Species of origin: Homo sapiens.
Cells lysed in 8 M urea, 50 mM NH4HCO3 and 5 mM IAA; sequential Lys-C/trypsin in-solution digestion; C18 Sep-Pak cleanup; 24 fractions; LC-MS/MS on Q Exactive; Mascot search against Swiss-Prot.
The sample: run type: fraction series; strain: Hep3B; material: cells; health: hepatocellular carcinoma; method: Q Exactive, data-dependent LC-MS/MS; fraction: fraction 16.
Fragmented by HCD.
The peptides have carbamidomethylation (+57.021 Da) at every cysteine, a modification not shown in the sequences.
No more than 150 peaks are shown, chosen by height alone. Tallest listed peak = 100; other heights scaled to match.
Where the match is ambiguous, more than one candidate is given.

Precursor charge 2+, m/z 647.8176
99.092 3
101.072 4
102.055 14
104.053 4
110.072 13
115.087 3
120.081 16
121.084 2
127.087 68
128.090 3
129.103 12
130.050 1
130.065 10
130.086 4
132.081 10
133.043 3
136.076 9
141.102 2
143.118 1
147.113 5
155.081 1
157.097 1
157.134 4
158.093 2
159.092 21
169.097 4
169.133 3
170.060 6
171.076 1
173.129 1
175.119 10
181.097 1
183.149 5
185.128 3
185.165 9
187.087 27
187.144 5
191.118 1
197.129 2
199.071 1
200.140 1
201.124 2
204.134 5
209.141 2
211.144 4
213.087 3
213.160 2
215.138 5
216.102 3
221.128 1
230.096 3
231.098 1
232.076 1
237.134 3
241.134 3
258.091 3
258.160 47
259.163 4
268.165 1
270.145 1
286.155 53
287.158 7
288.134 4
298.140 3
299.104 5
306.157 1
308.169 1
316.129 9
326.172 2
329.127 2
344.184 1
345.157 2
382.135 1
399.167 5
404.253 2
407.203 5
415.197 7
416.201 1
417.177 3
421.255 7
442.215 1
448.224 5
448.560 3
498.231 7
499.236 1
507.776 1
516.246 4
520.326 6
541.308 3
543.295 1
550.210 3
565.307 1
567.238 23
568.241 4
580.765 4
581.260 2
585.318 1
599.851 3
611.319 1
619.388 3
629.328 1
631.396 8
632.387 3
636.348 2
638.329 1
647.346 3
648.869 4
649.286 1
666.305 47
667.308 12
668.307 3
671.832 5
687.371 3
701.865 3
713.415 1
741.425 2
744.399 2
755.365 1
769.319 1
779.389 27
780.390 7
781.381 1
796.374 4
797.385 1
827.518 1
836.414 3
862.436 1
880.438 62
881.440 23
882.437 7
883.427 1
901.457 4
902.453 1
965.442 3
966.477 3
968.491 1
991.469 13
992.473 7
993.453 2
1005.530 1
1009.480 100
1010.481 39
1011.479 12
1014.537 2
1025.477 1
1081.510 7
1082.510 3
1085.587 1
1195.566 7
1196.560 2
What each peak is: 102.055 (immonium E); 104.053 (immonium M); 133.043 (immonium C(cam)); 158.093 (y1-NH3); 159.092 (immonium W); 175.119 (y1); 185.165 (int(IV-CO)); 187.144 (int(TI-CO)); 197.129 (int(TI-H2O)); 213.087 (int(ET-H2O)); 213.160 (int(IV)); 215.138 (int(TI)); 231.098 (int(ET)); 258.160 (a2); 259.163 (a2+i); 286.155 (b2); 287.158 (b2+i); 288.134 (int(WE-CO)); 306.157 (y2); 316.129 (int(WE)); 326.172 (int(ETI-H2O)); 344.184 (int(ETI)); 399.167 (int(WET-H2O)); 407.203 (y3); 415.197 (b3); 416.201 (b3+i); 417.177 (int(WET)); 498.231 (b4-H2O); 499.236 (b4-H2O+i); 516.246 (b4); 550.210 (y4-NH3); 567.238 (y4); 568.241 (y4+i); 611.319 (b5-H2O); 629.328 (b5); 666.305 (y5); 667.308 (y5+i); 668.307 (y5+2i); 779.389 (y6); 780.390 (y6+i); 880.438 (y7); 881.440 (y7+i); 882.437 (y7+2i); 991.469 (y8-H2O); 992.473 (y8-H2O+i); 1009.480 (y8); 1010.481 (y8+i); 1011.479 (y8+2i); 1195.566 (y9); 1196.560 (y9+i)
Match: VWETIVCTMR (very strong)
Mods: only the fixed ones
Molecular formula: C56H91N15O16S2
Calculated mass: 1293.6210 Da
Cleavages seen: 9 of 9
From protein: AH receptor-interacting protein (AIP, O00170)
Precursor neutral mass: 1293.621 Da
Residues whose order the peaks leave open: none